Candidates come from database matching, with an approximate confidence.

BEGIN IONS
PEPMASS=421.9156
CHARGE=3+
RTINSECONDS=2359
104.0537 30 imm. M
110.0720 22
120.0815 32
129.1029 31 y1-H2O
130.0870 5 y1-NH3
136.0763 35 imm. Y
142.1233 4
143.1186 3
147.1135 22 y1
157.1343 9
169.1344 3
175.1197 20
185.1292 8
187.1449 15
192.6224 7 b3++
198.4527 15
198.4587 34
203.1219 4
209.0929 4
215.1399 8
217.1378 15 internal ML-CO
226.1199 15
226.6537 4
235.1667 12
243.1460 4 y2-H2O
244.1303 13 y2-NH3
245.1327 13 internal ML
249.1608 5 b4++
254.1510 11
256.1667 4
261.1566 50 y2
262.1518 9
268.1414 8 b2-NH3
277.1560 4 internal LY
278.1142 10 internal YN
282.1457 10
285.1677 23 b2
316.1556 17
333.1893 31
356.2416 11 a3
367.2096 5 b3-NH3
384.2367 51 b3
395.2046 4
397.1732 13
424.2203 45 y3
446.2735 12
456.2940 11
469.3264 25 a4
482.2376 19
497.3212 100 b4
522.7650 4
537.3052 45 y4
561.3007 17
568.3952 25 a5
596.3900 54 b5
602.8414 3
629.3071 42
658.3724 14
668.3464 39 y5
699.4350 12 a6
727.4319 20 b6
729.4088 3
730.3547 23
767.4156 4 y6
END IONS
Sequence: QRVIVMLYNK (secure)
Molecular formula: C57H98N16O14S
Explained intensity: 61%
Observed mass: 1262.725 Da
Order taken from the database: Q1-R2

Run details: The sample is from Homo sapiens. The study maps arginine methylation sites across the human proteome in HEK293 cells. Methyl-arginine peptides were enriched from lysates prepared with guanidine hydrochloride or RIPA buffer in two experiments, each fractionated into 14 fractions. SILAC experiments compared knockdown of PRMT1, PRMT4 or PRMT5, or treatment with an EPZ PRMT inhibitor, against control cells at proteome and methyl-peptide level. Recorded for this sample: strain: HEK293; material: cells; fraction: 14. Cleavage enzyme: trypsin. These are HCD spectra.